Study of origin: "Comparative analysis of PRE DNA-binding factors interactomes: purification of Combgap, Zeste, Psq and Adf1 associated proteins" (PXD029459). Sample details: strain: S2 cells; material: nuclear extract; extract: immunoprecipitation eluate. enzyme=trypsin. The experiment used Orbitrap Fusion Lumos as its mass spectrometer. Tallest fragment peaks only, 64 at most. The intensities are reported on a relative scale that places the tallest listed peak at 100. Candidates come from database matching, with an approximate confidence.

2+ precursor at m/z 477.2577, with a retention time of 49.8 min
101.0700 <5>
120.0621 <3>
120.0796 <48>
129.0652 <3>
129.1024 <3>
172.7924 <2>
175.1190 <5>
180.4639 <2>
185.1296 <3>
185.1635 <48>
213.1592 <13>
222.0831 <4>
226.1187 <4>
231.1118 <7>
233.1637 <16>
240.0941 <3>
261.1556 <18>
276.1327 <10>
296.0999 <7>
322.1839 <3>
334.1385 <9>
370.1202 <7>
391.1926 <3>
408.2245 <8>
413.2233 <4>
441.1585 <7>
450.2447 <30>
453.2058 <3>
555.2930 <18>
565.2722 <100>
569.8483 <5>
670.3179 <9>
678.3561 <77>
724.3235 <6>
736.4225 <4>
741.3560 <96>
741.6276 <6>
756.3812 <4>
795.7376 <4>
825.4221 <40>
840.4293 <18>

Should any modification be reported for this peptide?
No reportable modification.

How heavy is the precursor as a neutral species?
The value is 952.501 Da, the product of (m/z − 1.00728) and 2.

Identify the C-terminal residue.
Lysine, symbol K.

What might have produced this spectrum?
#1 LVADFFNK: 99%

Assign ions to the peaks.
imm. F = 120.0796, y1-H2O+ = 129.1024, a2+ = 185.1635, b2+ = 213.1592, y2+ = 261.1556, internal-ADF = 334.1385, y3-NH3+ = 391.1926, y3+ = 408.2245, y4+ = 555.2930, y5+ = 670.3179, y6-NH3+ = 724.3235, y6+ = 741.3560, y7+ = 840.4293
Another precursor seems to contribute: GAFLDQFR, 2+, precursor 477.25. Ions: b2+ = 129.0652, y1+ = 175.1190, b3+ = 276.1327, y3+ = 450.2447, y4+ = 565.2722, y5+ = 678.3561, y6+ = 825.4221